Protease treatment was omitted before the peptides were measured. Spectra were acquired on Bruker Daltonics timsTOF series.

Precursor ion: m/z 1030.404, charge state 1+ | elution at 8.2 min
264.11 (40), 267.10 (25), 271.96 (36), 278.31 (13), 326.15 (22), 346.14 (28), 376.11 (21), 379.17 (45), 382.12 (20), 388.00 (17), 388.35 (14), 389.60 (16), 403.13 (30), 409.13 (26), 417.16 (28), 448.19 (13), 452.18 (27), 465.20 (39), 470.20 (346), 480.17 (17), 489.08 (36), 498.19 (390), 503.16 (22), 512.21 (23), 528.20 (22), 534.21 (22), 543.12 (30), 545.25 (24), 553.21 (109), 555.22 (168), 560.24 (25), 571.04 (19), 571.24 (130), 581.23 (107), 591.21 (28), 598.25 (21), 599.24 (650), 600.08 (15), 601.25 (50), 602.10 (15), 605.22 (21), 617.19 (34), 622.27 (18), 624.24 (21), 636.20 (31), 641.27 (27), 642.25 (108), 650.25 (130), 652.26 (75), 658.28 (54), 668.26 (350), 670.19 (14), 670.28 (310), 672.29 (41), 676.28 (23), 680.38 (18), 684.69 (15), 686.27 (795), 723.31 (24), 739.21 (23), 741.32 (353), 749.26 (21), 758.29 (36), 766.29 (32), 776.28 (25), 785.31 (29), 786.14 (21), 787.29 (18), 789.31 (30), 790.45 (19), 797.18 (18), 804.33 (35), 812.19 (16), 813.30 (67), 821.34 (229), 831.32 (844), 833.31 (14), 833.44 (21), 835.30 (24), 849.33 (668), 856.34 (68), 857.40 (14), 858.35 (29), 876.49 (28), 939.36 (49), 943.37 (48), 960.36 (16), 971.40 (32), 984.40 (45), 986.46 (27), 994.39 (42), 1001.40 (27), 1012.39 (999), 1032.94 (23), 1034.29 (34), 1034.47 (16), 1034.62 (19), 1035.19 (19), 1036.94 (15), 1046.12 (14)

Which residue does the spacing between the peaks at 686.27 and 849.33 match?
Gap 163.06: tyrosine (Y), residue mass 163.06.

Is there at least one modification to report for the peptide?
No, none.

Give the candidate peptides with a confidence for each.
SSDAHTSYY [0.99]

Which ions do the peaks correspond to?
y5 = 670.28, y6 = 741.32, y7 = 856.34, y8 = 943.37, b5 = 498.19, b6 = 599.24, b7 = 686.27, b8 = 849.33, y5-H2O = 652.26, y6-H2O = 723.31, b6-H2O = 581.23, b7-H2O = 668.26, b8-H2O = 831.32, a5 = 470.20, a6 = 571.24, a7 = 658.28, a8 = 821.34, precursor-H2O = 1012.39, internal-HTS = 326.15

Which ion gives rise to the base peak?
The signal at m/z 1012.39 corresponds to precursor-H2O, namely the whole peptide after loss of water.